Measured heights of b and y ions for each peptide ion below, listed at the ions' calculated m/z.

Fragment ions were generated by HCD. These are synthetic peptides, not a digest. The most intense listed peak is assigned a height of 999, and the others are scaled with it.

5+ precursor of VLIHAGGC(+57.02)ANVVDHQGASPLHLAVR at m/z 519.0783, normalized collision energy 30
175.119		220 (y1)
213.160		300 (b2)
232.155		20 (b4 2+)
274.187		40 (y2)
298.187		669 (y5 2+)
345.224		440 (y3)
354.729		30 (y6 2+)
403.256		420 (y7 2+)
404.710		20 (b8 2+)
429.242		360 (y12 3+)
446.772		230 (y8 2+)
458.309		999 (y4)
463.303		90 (b4)
467.585		290 (y13 3+)
482.290		30 (y9 2+)
497.250		110 (b10 2+)
500.607		669 (y14 3+)
510.801		400 (y10 2+)
533.630		450 (y15 3+)
534.340		110 (b5)
546.785		20 (b11 2+)
567.283		789 (b17 3+)
571.645		200 (y16 3+)
574.830		190 (y11 2+)
595.367		699 (y5)
643.360		380 (y12 2+)
648.383		190 (b7)
648.667		30 (y18 3+)
667.674		70 (y19 3+)
686.681		170 (y20 3+)
700.873		370 (y13 2+)
708.452		150 (y6)
710.360		250 (y21 3+)
750.408		460 (y14 2+)
756.047		100 (y22 3+)
799.942		180 (y15 2+)
805.504		370 (y7)
808.413		310 (b8)
856.963		180 (y16 2+)
879.451		170 (b9)
963.573		40 (y9)
993.493		160 (b10)
1020.595		240 (y10)
1148.653		80 (y11)

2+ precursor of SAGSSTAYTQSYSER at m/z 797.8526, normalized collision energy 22
159.076		80 (b2)
175.119		50 (y1)
216.098		60 (b3)
303.130		180 (b4)
304.162		50 (y2)
390.162		70 (b5)
391.194		220 (y3)
491.210		70 (b6)
517.233		20 (y8 2+)
554.257		150 (y4)
562.247		180 (b7)
603.275		20 (y10 2+)
641.289		330 (y5)
646.791		50 (y11 2+)
690.307		70 (y12 2+)
718.818		290 (y13 2+)
725.310		160 (b8)
754.337		30 (y14 2+)
769.348		300 (y6)
826.358		60 (b9)
870.395		779 (y7)
954.416		60 (b10)
1033.458		999 (y8)
1041.448		40 (b11)
1104.496		549 (y9)
1204.512		50 (b12)
1205.543		380 (y10)
1291.544		20 (b13)
1292.575		290 (y11)
1379.607		30 (y12)
1420.586		10 (b14)
1436.629		60 (y13)

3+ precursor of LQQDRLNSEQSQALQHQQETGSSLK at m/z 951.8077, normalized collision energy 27
147.113		333 (y1)
557.778		666 (y10 2+)
592.330		333 (y6)
749.866		666 (b13 2+)
938.967		666 (b16 2+)
977.490		666 (y9)
1002.996		666 (b17 2+)
1067.025		333 (b18 2+)
1084.538		333 (b9)
1114.549		999 (y10)
1131.547		333 (b19 2+)
1210.581		333 (b21 2+)

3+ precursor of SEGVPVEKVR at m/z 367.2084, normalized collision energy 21
217.082		140 (b2)
364.227		999 (y6 2+)
402.282		20 (y3)
413.761		20 (y7 2+)
442.272		360 (y8 2+)
506.793		60 (y9 2+)
531.325		50 (y4)
630.393		20 (y5)
727.446		120 (y6)